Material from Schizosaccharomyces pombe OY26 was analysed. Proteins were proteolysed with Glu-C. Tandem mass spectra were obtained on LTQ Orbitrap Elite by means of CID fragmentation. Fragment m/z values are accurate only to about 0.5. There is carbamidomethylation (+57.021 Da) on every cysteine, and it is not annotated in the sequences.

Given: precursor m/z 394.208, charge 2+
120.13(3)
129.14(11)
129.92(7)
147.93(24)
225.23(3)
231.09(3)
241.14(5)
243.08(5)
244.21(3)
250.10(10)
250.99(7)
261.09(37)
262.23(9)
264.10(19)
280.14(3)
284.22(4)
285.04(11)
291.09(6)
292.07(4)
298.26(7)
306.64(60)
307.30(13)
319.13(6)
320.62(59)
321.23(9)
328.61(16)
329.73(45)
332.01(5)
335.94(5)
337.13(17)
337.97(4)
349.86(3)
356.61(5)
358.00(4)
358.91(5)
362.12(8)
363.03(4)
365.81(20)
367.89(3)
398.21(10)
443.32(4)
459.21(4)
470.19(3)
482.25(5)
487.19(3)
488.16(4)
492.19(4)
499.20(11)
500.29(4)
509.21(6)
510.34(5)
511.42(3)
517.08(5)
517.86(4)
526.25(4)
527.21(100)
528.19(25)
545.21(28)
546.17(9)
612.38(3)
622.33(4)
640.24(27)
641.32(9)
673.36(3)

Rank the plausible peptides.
{"GGKFHLE": 0.99}

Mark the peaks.
527.21 = b5 | 320.62 = b6(2+) | 261.09 = y2 | 545.21 = y4 | 640.24 = b6 | 528.19 = b5+i | 147.93 = y1 | 365.81 = y6(2+) | 264.10 = b5(2+) or y4-18(2+) | 337.13 = y5(2+) | 499.20 = a5 | 398.21 = y3 | 641.32 = b6+i | 546.17 = y4+i | 362.12 = a4 | 509.21 = b5-18 | 622.33 = b6-18 | 120.13 = Imm-F | 673.36 = y5

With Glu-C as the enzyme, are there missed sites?
Missed sites: 0.

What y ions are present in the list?
y1, y2, y3, y4, y5 and y6.

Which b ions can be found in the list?
b5 and b6.